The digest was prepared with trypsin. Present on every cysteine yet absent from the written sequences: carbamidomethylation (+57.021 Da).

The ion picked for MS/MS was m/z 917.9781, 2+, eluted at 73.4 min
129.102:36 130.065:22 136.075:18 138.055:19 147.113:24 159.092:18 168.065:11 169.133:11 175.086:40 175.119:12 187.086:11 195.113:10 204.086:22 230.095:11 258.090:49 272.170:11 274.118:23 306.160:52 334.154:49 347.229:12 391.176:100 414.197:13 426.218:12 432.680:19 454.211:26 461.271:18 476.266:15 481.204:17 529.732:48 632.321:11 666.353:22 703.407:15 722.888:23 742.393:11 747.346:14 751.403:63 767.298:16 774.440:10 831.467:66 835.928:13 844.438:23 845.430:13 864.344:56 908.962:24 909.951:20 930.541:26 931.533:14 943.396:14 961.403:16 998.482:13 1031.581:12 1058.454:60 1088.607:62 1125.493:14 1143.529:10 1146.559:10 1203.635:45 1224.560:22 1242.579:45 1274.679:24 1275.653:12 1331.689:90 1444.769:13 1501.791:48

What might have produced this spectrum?
FWGLGADGTVGANKNSIK, confident

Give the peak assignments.
147.113 → y1
347.229 → y3
461.271 → y4
703.407 → y6
774.440 → y7
831.467 → y8
930.541 → y9
1031.581 → y10
1088.607 → y11
1203.635 → y12
1274.679 → y13
1331.689 → y14
666.353 → y14++
1444.769 → y15
722.888 → y15++
1501.791 → y16
751.403 → y16++
844.438 → y17++
334.154 → b2
391.176 → b3
632.321 → b6
747.346 → b7
129.102 → y1-H2O
742.393 → y16-H2O++
835.928 → b17-H2O++
306.160 → a2
908.962 → precursor-H2O++
159.092 → imm W

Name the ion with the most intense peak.
m/z 391.176 = b3; the first 3 residues (FWG), charge 1+.

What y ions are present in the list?
y1, y3, y4, y6, y7, y8, y9, y10, y11, y12, y13, y14, y15, y16 and y17.

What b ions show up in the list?
b2, b3, b6 and b7.